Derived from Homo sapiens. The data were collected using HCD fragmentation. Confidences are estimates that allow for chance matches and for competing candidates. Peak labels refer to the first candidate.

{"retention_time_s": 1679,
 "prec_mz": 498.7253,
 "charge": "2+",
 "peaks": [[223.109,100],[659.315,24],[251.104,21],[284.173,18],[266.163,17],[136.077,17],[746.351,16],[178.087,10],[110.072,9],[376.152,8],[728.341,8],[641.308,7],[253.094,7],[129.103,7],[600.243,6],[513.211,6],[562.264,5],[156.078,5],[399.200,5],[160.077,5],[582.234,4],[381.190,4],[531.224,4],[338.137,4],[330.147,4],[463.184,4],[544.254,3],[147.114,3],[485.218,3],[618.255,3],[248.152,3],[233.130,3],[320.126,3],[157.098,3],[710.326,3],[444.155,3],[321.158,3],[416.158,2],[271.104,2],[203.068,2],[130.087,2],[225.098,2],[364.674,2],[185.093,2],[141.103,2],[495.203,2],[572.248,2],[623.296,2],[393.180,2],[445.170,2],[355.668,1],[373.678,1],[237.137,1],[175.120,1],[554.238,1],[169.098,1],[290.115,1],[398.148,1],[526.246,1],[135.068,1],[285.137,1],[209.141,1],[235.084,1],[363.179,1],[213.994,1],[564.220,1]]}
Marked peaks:
147.114	y1
284.173	y2
399.200	y3
562.264	y4
659.315	y5
746.351	y6
373.678	y6++
251.104	b2
338.137	b3
129.103	y1-H2O
130.087	y1-NH3
266.163	y2-H2O
381.190	y3-H2O
544.254	y4-H2O
641.308	y5-H2O
321.158	y5-H2O++
728.341	y6-H2O
364.674	y6-H2O++
320.126	b3-H2O
223.109	a2
157.098	int(SP-CO)
185.093	int(SP)
225.098	int(DH-CO)
253.094	int(DH)
376.152	int(PYD)
416.158	int(YDH)
463.184	int(SPYD)
513.211	int(PYDH)
110.072	immonium H
136.077	immonium Y
Likeliest peptide: SYSPYDHK
Reliability: 99%
Lower-ranked matches: none
PTMs: none
Formula: C45H61N11O15
Intensity explained: 78%
Bonds covered: 6 of 7
Protein's organism: Homo sapiens